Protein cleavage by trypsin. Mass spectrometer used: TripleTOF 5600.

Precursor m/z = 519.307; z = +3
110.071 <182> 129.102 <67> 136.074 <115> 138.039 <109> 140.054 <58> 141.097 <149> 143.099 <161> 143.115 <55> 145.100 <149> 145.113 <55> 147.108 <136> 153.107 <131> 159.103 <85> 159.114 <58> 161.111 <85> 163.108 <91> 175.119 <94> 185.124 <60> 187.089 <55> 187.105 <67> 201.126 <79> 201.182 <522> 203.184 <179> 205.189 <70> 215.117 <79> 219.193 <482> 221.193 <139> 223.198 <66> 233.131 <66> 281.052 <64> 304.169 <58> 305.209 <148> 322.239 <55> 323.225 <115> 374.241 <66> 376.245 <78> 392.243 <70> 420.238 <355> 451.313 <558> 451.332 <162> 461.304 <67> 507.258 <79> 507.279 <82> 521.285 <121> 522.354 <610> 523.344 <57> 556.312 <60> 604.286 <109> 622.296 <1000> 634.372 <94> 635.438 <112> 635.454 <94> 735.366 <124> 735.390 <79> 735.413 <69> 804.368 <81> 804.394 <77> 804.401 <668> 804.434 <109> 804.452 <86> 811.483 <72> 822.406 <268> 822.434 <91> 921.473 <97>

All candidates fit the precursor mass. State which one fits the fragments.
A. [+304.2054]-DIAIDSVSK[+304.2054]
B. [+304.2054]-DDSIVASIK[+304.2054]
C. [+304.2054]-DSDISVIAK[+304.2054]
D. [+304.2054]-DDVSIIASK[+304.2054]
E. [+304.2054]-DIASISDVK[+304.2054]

The peptide is [+304.2054]-DSDISVIAK[+304.2054] (C).

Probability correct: 99%
Fragment annotation:
  305.209 whole tag
  392.243 a1
  420.238 b1
  451.313 y1
  507.279 b2
  522.354 y2
  604.286 b3-H2O
  622.296 b3
  635.438 y3
  735.390 b4
  804.401 b5-H2O
  822.406 b5
  921.473 b6